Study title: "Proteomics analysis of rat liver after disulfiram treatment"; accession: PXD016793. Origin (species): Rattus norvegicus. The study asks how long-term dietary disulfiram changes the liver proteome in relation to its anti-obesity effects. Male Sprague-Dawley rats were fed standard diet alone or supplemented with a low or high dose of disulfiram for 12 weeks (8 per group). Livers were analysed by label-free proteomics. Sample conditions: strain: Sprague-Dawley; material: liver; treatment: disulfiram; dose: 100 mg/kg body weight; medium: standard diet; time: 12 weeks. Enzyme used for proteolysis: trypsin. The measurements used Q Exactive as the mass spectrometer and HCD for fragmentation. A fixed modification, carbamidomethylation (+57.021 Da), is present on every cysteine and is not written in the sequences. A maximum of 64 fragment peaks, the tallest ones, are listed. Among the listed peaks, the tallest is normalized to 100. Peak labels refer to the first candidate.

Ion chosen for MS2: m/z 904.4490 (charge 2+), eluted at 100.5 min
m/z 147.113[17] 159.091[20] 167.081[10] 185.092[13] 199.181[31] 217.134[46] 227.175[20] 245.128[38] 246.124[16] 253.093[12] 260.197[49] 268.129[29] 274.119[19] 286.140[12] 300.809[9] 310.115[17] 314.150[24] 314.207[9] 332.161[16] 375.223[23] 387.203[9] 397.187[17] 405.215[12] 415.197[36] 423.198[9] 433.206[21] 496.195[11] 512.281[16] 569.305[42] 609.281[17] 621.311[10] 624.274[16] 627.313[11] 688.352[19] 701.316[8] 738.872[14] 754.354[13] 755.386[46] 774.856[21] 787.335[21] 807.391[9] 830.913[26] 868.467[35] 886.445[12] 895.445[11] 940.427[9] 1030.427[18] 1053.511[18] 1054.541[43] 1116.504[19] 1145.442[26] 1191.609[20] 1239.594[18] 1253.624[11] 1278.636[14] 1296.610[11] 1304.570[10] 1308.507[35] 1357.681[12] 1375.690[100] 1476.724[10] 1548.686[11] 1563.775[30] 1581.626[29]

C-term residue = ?
Lysine, i.e. K.

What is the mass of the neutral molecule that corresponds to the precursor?
Taking the proton mass 1.00728 off the m/z and then multiplying by 2 gives 1806.883 Da.

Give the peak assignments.
147.11: y1 +K
260.20: y2 +L
375.22: y3 +D
512.28: y4 +H
569.31: y5 +G
755.39: y6 +W
868.47: y7 +L
1054.54: y8 +W
1191.61: y9 +H
1278.64: y10 +S
1375.69: y11 +P
688.35: y11^2
1476.72: y12 +T
738.87: y12^2
1563.78: y13 +S
830.91: y14^2 +P
245.13: b2 +FP
332.16: b3 +S
433.21: b4 +T
754.35: b7 +PSH
940.43: b8 +W
1053.51: b9 +L
1239.59: b10 +W
1296.61: b11 +G
1548.69: b13 +HD
774.86: b13^2
1357.68: y11-H2O
314.15: b3-H2O
415.20: b4-H2O
217.13: a2
405.22: a4
895.45: parent-H2O^2
167.08: int PS-H2O
185.09: int PS
253.09: int HD
268.13: int PST-H2O
286.14: int PST
310.12: int GHD
423.20: int TPSH
496.20: int WGHD
621.31: int PSHWL
807.39: int PSHWLW
159.09: immonium W

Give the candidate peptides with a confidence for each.
1. FPSTPSHWLWGHDLK 99%

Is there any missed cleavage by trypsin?
There are none.

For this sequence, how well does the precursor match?
Error -0.4 ppm vs. calculated m/z 904.4494.

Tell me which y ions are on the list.
y1, y2, y3, y4, y5, y6, y7, y8, y9, y10, y11, y12, y13 and y14.